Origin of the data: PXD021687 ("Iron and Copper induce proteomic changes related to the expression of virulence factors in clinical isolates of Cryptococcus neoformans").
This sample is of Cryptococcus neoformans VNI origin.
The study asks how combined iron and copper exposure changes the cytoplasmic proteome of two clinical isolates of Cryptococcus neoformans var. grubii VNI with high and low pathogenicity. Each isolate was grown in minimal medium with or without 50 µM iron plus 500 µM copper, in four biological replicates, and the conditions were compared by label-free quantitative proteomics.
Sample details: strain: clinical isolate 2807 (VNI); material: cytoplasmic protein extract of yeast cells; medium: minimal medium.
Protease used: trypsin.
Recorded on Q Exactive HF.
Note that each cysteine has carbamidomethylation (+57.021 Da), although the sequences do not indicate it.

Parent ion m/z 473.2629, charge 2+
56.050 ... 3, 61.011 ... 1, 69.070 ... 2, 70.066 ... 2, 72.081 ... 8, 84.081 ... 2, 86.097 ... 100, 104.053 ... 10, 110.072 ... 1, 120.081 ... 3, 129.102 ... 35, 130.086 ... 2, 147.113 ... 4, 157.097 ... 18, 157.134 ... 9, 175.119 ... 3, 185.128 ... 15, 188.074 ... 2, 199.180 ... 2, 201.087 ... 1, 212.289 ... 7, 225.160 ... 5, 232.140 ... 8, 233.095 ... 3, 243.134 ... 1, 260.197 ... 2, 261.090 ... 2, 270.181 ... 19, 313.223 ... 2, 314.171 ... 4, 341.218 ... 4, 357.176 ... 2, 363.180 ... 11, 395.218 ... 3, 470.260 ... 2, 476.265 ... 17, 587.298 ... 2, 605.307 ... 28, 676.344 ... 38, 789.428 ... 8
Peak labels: y1 +R at 175.119 | y2 +G at 232.140 | y3 +M at 363.180 | y4 +L at 476.265 | y5 +E at 605.307 | y6 +A at 676.344 | y7 +I at 789.428 | y7(2+) at 395.218 | b2 +GV at 157.097 | b3 +I at 270.181 | b4 +A at 341.218 | b5 +E at 470.260 | y5-18 at 587.298 | a2 at 129.102 | a4 at 313.223 | int(IA-28) at 157.134 | int(IA) at 185.128 | int(AE) at 201.087 | int(EL) at 243.134 | int(IAE) at 314.171 | imm(V) at 72.081 | imm(L/I) at 86.097 | imm(M) at 104.053
Rank 1: GVIAELMGR
Posterior probability: 0.99
Competing matches: none in contention
Modified residues: none; Formula: C40H72N12O12S; Precursor error: -0.1 ppm; Share of listed intensity explained: 89%; Protein match: Pyruvate dehydrogenase E1 component subunit alpha (CNAG_07660, J9VTB3); Protein's organism: Cryptococcus neoformans; Neutral mass: 944.511 Da; Residues whose order the peaks leave open: G1-V2